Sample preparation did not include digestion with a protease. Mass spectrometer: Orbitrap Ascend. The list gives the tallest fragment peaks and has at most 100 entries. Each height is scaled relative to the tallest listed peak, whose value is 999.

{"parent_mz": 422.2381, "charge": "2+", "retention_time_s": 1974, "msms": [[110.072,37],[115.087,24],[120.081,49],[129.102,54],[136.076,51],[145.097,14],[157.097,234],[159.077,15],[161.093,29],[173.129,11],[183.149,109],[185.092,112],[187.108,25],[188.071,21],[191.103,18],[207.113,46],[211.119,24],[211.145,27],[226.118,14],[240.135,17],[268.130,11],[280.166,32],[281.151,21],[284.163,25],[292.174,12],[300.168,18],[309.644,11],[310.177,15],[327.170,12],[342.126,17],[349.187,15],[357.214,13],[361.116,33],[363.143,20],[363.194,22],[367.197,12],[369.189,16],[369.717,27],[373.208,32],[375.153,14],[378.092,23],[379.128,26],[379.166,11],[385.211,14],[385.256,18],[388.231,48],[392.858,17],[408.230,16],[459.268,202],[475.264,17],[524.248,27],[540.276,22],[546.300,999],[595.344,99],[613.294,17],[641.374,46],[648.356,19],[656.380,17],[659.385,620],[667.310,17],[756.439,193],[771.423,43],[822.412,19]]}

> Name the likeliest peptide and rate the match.
SPLSAARAA (99%)

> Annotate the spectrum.
546.300  y6
659.385  y7
157.097  a2
459.268  y5
756.439  y8
185.092  b2
183.149  int. PL-CO
388.231  y4
641.374  y7-H2O
280.166  b3-H2O
161.093  y2
369.717  y8-H2O^2+
211.145  int. PL
300.168  y3-NH3
159.077  int. SA
385.211  b4
357.214  a4
367.197  b4-H2O

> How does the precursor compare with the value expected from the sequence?
The error is +0.7 ppm relative to the theoretical m/z of 422.2378.

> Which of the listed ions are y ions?
y2, y4, y5, y6, y7 and y8.

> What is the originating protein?
Polyprenol dehydrogenase (DHRSX, Q8N5I4), residues 2 to 10.

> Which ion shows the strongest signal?
That's y6 at m/z 546.300, in other words the last 6 residues (SAARAA), charge 1+.